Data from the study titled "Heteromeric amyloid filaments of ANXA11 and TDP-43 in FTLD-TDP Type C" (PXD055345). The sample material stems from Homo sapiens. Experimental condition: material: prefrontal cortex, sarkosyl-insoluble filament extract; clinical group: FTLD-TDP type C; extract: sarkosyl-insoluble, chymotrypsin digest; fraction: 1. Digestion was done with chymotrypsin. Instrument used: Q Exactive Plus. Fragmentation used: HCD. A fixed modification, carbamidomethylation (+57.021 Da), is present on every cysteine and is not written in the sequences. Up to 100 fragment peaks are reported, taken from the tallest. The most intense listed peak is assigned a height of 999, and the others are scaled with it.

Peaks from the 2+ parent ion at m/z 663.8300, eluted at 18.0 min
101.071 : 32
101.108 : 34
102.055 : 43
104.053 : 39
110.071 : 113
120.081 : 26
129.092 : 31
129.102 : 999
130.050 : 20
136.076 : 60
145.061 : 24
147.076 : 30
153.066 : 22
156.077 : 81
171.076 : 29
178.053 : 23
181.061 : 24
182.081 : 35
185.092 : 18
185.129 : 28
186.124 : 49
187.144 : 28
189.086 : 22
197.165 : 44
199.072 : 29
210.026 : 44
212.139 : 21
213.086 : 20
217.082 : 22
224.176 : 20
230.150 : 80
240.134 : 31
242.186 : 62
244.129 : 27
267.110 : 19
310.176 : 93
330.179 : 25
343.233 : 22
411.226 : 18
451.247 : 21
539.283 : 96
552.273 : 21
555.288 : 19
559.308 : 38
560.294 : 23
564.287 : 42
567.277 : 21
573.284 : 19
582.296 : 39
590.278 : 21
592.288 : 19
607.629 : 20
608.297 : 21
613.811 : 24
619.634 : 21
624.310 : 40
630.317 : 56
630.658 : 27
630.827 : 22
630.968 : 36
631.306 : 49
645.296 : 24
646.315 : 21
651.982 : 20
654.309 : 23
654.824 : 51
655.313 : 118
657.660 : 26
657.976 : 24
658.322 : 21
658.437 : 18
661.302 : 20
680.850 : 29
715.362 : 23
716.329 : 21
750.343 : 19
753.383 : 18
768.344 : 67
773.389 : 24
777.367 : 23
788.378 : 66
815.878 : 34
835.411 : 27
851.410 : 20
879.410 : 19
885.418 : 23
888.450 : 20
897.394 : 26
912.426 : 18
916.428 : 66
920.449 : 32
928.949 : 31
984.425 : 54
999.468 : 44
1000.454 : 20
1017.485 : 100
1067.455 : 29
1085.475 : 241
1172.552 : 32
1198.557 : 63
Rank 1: KITSEGGDGATKY (confidence 0.99)
Modified residues: none
Monoisotopic mass: 1325.6463 Da
Bond coverage: 10 of 12
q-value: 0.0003
Taxon: Homo sapiens
Precursor neutral mass: 1325.645 Da
Specificity: one end was not made by the enzyme
Stretches of unproven order: G9-A10
Interpreted peaks: [(101.108, "a1"), (102.055, "immonium E"), (136.076, "immonium Y"), (182.081, "y1"), (224.176, "b2-H2O"), (242.186, "b2"), (310.176, "y2"), (343.233, "b3"), (411.226, "y3"), (539.283, "y5"), (559.308, "b5"), (564.287, "b12-H2O²⁺"), (654.309, "y6"), (654.824, "prec-H2O²⁺"), (655.313, "prec-NH3²⁺"), (750.343, "y8-H2O"), (788.378, "b8"), (897.394, "y9"), (916.428, "b10"), (984.425, "y10"), (999.468, "b11-H2O"), (1000.454, "b11-NH3"), (1017.485, "b11"), (1067.455, "y11-H2O"), (1085.475, "y11"), (1198.557, "y12")]